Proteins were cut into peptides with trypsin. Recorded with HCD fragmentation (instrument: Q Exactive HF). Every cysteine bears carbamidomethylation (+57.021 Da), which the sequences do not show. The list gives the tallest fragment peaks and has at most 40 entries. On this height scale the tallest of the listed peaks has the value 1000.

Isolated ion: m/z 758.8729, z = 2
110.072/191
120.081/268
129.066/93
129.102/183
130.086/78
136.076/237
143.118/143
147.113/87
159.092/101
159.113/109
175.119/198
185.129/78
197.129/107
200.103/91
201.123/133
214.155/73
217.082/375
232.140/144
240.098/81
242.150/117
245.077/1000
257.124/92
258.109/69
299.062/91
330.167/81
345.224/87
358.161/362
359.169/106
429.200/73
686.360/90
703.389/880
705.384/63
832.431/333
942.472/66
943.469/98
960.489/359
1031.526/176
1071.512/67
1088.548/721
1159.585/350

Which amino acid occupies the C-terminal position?
Arginine, written R.

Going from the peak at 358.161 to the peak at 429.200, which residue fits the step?
The spacing of 71.039 matches alanine (A), whose residue mass is 71.037.

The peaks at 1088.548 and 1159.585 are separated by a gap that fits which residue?
The two peaks differ by 71.037; this matches alanine (A), residue mass 71.037.

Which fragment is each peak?
y1 +R = 175.119 | y2 +G = 232.140 | y3 +L = 345.224 | y6 +PFN = 703.389 | y7 +E = 832.431 | y8 +Q = 960.489 | y9 +A = 1031.526 | y10 +G = 1088.548 | y11 +A = 1159.585 | b2 +DE = 245.077 | b3 +L = 358.161 | b4 +A = 429.200 | y6-NH3 = 686.360 | y8-H2O = 942.472 | y8-NH3 = 943.469 | y10-NH3 = 1071.512 | a2 = 217.082 | a3 = 330.167 | int AG = 129.066 | int LA = 185.129 | int AQ = 200.103 | int QE-H2O = 240.098 | int LAG = 242.150 | int GAQ = 257.124 | int QE = 258.109 | int PFN = 359.169 | imm(F) = 120.081

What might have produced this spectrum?
1. DELAGAQEPFNLGR (99%)